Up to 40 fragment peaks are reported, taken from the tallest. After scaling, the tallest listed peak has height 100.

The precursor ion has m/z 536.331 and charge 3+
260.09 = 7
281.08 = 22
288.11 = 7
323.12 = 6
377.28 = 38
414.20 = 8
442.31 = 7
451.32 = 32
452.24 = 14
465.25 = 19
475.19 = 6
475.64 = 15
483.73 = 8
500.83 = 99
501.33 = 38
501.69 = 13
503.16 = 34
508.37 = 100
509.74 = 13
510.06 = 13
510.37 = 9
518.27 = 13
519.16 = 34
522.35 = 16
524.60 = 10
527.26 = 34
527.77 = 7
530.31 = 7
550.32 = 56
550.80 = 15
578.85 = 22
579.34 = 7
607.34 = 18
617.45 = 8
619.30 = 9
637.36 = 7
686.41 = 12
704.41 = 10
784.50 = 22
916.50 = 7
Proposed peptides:
#1 (tmtpro)-GIAASPGAAVGK(tmtpro) - firm
Elemental formula: C59[13C]14H125N15[15N]4O20
Calculated mass: 1605.9699 Da
Backbone bonds with an ion: 7 of 11
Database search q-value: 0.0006
Peak identities: y1 = 451.32, b8 2+ = 465.25, b2 = 475.19, b9 2+ = 500.83, y2 = 508.37, a3 = 518.27, y9-H2O 2+ = 522.35, parent-H2O 3+ = 530.31, b10 2+ = 550.32, b11 2+ = 578.85, y3 = 607.34, b4 = 617.45, b5-H2O = 686.41, b5 = 704.41

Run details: The biological material was derived from Streptomyces formicae. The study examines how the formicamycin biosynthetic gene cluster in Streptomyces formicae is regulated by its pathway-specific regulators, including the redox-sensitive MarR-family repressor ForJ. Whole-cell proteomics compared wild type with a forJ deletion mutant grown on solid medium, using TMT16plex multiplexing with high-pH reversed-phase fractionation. Sample conditions: material: whole-cell biomass; medium: SFM agar; time: 5 days growth. Enzyme: trypsin. The peptide ions were fragmented by CID; the mass spectrometer was Orbitrap Eclipse. Fragment m/z values are accurate only to about 0.5.